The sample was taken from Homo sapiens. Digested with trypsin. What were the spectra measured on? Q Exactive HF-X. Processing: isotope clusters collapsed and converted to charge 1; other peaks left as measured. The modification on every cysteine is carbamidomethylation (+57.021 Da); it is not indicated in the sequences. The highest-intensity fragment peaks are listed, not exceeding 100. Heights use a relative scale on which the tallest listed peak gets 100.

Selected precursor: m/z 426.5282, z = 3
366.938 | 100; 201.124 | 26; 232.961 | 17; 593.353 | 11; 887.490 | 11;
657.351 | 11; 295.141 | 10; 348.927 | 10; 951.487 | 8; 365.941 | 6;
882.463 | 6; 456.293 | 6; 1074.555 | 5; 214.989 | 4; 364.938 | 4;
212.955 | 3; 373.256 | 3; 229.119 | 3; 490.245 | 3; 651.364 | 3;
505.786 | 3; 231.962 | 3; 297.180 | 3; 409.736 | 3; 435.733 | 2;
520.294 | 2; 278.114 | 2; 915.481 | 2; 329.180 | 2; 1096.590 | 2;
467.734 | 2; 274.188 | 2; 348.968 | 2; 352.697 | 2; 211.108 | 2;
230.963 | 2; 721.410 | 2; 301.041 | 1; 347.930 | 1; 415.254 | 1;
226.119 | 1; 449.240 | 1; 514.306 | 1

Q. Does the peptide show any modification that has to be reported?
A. Reportable modification: yes; phosphorylation on S3 and oxidation on M7.

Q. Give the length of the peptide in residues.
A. 10 amino acid residues.

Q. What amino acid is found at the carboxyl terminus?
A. Arginine, symbol R.

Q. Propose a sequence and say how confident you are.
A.
#1 DLS(ph)PQHM(ox)VVR: 99%

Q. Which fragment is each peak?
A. y2 274.188; y3 373.256; y4 520.294; y5 657.351; y5^2+ 329.180; y7 882.463; b2 229.119; y4-64 456.293; y5-64 593.353; y5-64^2+ 297.180; y6-64 721.410; y8-98 951.487; b2-18 211.108; a2 201.124

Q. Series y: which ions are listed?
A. y2, y3, y4, y5 and y7.